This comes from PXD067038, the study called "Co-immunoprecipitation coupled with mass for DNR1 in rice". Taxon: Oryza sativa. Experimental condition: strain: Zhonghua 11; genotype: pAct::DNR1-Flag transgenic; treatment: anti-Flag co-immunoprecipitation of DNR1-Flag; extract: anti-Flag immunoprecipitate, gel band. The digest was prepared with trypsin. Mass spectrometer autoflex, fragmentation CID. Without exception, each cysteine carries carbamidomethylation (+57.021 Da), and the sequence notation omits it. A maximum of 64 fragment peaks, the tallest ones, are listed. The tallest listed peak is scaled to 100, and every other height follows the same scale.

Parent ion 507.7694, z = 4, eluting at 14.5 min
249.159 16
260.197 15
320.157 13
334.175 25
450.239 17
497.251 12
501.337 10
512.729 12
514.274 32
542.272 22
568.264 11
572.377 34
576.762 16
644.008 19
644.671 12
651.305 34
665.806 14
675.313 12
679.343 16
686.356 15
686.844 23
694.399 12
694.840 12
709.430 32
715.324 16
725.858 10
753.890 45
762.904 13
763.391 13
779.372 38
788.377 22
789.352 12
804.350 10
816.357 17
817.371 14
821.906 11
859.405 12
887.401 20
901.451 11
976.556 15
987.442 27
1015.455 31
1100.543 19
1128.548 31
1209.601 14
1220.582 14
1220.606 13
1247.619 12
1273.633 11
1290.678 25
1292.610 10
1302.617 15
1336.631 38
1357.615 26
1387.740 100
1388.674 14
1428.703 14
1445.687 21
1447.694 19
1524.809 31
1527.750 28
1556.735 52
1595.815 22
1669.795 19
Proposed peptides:
1. VGYIAHPNEAD[Dehydrated]GLHAQLLK (prob. 75%)
2. VGYIAHPNE[Dehydrated]ADGLHAQLLK (prob. 10%)
Same sequence; the site is what is uncertain.
Fragment assignments, assuming the first: 260.197 is y2, 320.157 is b3, 334.175 is internal GYI, 501.337 is y4, 572.377 is y5, 651.305 is b13-H2O 2+, 709.430 is y6, 753.890 is y14-H2O 2+, 762.904 is y14 2+, 976.556 is y9, 1273.633 is y12-NH3, 1290.678 is y12, 1302.617 is b13-NH3, 1387.740 is y13, 1524.809 is y14, 1527.750 is b15, 1595.815 is y15